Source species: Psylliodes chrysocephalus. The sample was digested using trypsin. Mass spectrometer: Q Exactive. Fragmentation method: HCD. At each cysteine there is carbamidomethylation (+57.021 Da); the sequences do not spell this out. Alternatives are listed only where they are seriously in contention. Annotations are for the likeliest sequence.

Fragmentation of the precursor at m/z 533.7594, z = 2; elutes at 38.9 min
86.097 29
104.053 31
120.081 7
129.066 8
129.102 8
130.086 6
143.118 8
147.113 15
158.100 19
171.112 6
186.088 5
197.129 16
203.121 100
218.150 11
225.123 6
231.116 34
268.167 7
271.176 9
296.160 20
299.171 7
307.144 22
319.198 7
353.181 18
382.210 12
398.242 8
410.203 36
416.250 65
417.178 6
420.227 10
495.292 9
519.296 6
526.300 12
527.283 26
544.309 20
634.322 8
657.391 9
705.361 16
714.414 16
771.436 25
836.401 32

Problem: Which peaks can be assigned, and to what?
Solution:
86.097 → imm L/I
104.053 → imm M
129.102 → y1-H2O
130.086 → y1-NH3
147.113 → y1
203.121 → a2
231.116 → b2
307.144 → y2
353.181 → y6²⁺
417.178 → int. VMAD
420.227 → y3
519.296 → y4
634.322 → y5
705.361 → y6
836.401 → y7

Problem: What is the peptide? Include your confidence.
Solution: MVMADVLCK
ID confidence: confident

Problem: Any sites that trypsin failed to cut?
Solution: Missed cleavages: none.

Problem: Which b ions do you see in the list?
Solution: b2.